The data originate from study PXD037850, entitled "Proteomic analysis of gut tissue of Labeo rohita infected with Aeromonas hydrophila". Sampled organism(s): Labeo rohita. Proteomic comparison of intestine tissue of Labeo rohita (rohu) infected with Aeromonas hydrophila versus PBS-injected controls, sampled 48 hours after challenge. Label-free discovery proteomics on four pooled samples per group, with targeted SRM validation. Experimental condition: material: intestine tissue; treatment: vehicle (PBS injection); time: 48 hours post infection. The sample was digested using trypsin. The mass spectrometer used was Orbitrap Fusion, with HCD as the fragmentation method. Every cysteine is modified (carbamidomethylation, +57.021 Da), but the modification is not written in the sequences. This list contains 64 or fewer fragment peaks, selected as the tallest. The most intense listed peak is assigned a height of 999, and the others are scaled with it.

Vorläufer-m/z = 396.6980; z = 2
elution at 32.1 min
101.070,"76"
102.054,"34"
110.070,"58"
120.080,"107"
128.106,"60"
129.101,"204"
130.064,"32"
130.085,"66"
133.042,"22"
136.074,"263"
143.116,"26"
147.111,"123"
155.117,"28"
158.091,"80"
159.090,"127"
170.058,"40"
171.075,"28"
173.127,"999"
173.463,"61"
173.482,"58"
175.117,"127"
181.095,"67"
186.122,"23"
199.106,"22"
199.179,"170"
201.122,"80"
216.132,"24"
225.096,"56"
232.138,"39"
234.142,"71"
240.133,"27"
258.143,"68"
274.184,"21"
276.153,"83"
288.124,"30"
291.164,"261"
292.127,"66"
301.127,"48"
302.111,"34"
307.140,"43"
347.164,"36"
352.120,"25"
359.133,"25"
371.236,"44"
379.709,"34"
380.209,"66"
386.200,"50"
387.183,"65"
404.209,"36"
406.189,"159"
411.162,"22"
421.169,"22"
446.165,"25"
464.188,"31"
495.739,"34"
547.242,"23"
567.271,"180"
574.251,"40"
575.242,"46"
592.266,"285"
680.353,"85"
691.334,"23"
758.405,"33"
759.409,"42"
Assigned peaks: 129.101 (y1-H2O) | 130.085 (y1-NH3) | 147.111 (y1) | 159.090 (immonium W) | 173.127 (a2) | 201.122 (b2) | 216.132 (y2-H2O) | 234.142 (y2) | 288.124 (y5-NH3^2) | 291.164 (y3) | 302.111 (internal WD) | 359.133 (internal WDG) | 406.189 (y4) | 446.165 (internal WDGS) | 574.251 (y5-H2O) | 575.242 (y5-NH3) | 592.266 (y5) | 691.334 (y6)
Putative peptide: TVWDGSK, probability 99%
Modifications: none
Formula: C35H53N9O12
Monoisotopic mass: 791.3814 Da
Mass error: +0.1 ppm
Backbone bonds with an ion: 6 of 6
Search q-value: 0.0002
Protein: Adenylyl cyclase-associated protein (H4Q32_006205, A0ABQ8LQF4)
Measured neutral mass: 791.381 Da